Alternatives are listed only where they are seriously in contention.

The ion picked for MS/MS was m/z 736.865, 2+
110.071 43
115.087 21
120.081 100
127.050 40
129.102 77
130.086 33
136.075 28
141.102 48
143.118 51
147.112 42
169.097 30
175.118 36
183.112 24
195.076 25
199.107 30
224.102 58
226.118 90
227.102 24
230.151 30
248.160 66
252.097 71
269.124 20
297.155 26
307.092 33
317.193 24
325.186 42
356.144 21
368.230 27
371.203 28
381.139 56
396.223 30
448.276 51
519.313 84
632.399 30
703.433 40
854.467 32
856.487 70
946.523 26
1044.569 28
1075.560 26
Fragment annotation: 147.112 [y1+] | 248.160 [y2+] | 448.276 [y4+] | 519.313 [y5+] | 632.399 [y6+] | 703.433 [y7+] | 946.523 [y9+] | 1075.560 [y10+] | 269.124 [b2+] | 129.102 [y1-H2O+] | 130.086 [y1-NH3+] | 230.151 [y2-H2O+] | 252.097 [b2-NH3+] | 381.139 [b3-NH3+] | 356.144 [internal PEE]
Best hit: [Carbamidomethyl]-NPEENEAIASITK - possible

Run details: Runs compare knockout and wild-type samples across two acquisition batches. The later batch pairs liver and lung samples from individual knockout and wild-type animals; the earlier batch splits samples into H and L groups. Recorded for this sample: genotype: wild type. The protease here was trypsin. MS2 fragmentation method: HCD.